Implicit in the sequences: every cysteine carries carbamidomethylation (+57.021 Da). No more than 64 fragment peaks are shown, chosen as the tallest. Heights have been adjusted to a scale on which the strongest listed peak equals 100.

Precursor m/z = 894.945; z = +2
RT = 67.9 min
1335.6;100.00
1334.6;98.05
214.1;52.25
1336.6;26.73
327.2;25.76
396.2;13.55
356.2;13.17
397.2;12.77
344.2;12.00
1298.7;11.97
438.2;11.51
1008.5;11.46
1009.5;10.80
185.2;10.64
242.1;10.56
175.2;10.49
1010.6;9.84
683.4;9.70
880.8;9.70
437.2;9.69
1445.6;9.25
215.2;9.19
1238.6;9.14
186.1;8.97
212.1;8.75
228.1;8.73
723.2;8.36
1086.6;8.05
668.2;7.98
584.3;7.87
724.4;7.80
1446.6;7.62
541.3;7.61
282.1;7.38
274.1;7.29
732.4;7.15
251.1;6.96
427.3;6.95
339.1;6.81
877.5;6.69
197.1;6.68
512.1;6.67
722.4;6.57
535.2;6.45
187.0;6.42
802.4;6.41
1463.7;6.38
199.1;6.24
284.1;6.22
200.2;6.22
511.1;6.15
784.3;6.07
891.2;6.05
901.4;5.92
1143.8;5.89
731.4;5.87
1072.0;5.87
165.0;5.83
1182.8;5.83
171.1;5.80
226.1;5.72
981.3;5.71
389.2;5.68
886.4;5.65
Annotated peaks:
- 175.2: y1
- 274.1: y2
- 584.3: y4
- 731.4: y5
- 1008.5: y7
- 1334.6: y10
- 214.1: b2
- 327.2: b3
- 1445.6: y11-NH3
- 197.1: b2-NH3
- 438.2: b4-NH3
- 535.2: b5-NH3
- 1335.6: b11-NH3
- 427.3: a4
- 437.2: y3 or b4-H2O
- 1336.6: b11-NH3 iso1
- 1446.6: y11-NH3 iso1
Interpretation: VNLQPNDNYFFYVR, 0.90
Modified residues: none; Intensity explained: 52%; Protein match: Cardiomyopathy-associated protein 5 (CMYA5, Q8N3K9); Location: 3864-3877; Organism: Homo sapiens; Observed mass: 1787.875 Da; Stretches of unproven order: V1-N2, P5-D7, N8-Y9, F11-Y12

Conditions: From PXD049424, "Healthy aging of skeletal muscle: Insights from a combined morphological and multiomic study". Organism: Homo sapiens. Sample details: material: skeletal muscle biopsy; clinical group: healthy (no neuromuscular disorder); extract: whole tissue protein lysate, tryptic digest. The protease used was trypsin. Acquired on Orbitrap Fusion Lumos with HCD. Fragment m/z values are accurate only to about 0.5.